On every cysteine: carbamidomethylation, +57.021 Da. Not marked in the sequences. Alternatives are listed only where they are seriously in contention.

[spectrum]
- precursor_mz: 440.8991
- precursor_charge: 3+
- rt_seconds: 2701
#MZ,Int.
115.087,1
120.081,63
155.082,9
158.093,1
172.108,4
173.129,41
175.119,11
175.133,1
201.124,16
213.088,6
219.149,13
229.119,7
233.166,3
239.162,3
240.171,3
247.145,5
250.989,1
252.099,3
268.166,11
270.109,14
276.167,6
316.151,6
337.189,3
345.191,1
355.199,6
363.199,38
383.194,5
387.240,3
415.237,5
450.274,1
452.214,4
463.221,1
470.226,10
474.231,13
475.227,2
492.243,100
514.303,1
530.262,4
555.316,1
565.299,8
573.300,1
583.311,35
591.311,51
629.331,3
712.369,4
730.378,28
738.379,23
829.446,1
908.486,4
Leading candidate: SLDPGLFVESTR
Posterior probability: 0.99
Modified residues: none
Chemical formula: C58H93N15O20
Calculated mass: 1319.6721 Da
Mass error: +2.5 ppm
Cleavages seen: 10 of 11
Protein's organism: Homo sapiens
Neutral mass: 1319.675 Da
Assigned peaks:
175.119 y1
276.167 y2
363.199 y3
492.243 y4
591.311 y5
738.379 y6
908.486 y8
201.124 b2
316.151 b3
470.226 b5
583.311 b6
730.378 b7
829.446 b8
158.093 y1-17
345.191 y3-18
474.231 y4-18
573.300 y5-18
452.214 b5-18
565.299 b6-18
712.369 b7-18
173.129 a2
555.316 a6
155.082 internal PG
213.088 internal DP
219.149 internal FV-28
229.119 internal LD
247.145 internal FV
268.166 internal PGL
270.109 internal DPG
383.194 internal LDPG
415.237 internal PGLF
463.221 internal FVES
514.303 internal PGLFV
120.081 Imm-F

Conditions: The sample derives from Homo sapiens. Fragmentation: HCD.